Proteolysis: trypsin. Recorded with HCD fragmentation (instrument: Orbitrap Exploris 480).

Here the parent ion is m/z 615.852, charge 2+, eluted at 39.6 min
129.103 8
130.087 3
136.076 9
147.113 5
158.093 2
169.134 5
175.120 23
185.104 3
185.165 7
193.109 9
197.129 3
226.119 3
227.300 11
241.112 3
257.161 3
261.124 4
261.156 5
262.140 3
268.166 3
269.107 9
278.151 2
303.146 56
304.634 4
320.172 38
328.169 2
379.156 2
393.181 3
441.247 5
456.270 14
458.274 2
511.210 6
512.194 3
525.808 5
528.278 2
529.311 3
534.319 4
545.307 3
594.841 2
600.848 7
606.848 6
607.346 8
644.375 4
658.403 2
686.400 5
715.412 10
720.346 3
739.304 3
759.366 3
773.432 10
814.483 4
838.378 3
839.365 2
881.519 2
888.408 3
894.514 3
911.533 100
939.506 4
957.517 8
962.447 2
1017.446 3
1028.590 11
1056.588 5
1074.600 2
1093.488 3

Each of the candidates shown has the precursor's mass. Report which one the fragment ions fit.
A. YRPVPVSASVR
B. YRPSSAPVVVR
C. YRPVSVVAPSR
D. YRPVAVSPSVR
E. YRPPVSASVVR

Answer: D (YRPVAVSPSVR). For the b and y ions, the match counts are 9 for A, 9 for B, 9 for C, 14 for D and 8 for E.

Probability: 0.99
Fragment annotation: 136.076 -> imm Y, 158.093 -> y1-NH3, 169.134 -> internal PV-CO, 175.120 -> y1, 197.129 -> internal PV, 257.161 -> y2-NH3, 268.166 -> internal PVA, 303.146 -> b2-NH3, 320.172 -> b2, 441.247 -> y4-NH3, 456.270 -> y9^2+, 458.274 -> y4, 525.808 -> y10-NH3^2+, 528.278 -> y5-NH3, 534.319 -> y10^2+, 545.307 -> y5, 606.848 -> p-H2O^2+, 607.346 -> p-H2O^2+ M+1, 644.375 -> y6, 658.403 -> a6, 686.400 -> b6, 715.412 -> y7, 773.432 -> b7, 814.483 -> y8, 894.514 -> y9-NH3, 911.533 -> y9, 939.506 -> b9-H2O, 957.517 -> b9, 1028.590 -> a10, 1056.588 -> b10